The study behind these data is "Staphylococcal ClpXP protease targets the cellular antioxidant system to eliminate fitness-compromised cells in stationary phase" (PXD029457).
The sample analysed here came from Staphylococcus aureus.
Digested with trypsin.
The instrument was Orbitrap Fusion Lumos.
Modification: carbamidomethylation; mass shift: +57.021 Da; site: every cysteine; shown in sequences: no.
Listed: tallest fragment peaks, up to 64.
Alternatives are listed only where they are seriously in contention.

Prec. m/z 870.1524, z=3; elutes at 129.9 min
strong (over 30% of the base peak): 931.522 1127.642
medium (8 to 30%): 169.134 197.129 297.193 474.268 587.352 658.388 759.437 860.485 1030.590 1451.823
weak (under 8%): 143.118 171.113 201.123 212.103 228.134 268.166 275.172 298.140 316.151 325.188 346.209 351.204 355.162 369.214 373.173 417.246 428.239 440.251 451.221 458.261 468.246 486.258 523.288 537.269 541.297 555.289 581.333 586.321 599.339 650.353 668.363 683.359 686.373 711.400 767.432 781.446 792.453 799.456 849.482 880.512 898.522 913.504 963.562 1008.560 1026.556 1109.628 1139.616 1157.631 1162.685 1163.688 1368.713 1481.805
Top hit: GIDSLLSIVQMPGGIPVATTAIGAAGAK
Reliability: 70%
Other possibilities: GLDSLLSIVQMPGGIPVATTAIGAAGAK - 30%
Leucine and isoleucine cannot be told apart here.
Assigned peaks, taking the likeliest candidate: a2+ at 143.118 | int PV-CO at 169.134 | b2+ at 171.113 | int PV at 197.129 | y2-NH3+ at 201.123 | int PGG at 212.103 | int VQ at 228.134 | int GIP at 268.166 | y3+ at 275.172 | int IDS-H2O at 298.140 | int IDS at 316.151 | int PGGI at 325.188 | y4+ at 346.209 | b4-H2O+ at 355.162 | int PVAT at 369.214 | b4+ at 373.173 | y5+ at 417.246 | a5+ at 458.261 | b5-H2O+ at 468.246 | y6+ at 474.268 | b5+ at 486.258 | int PVATTA at 541.297 | b6-H2O+ at 581.333 | y7+ at 587.352 | b6+ at 599.339 | y8+ at 658.388 | b7-H2O+ at 668.363 | b7+ at 686.373 | y9+ at 759.437 | b8-H2O+ at 781.446 | b8+ at 799.456 | y10+ at 860.485 | b9-H2O+ at 880.512 | b9+ at 898.522 | y11-H2O+ at 913.504 | y11+ at 931.522 | y12+ at 1030.590 | y13-H2O+ at 1109.628 | y13+ at 1127.642 | b11-H2O+ at 1139.616 | b11+ at 1157.631 | b14+ at 1368.713 | y17+ at 1451.823 | b15+ at 1481.805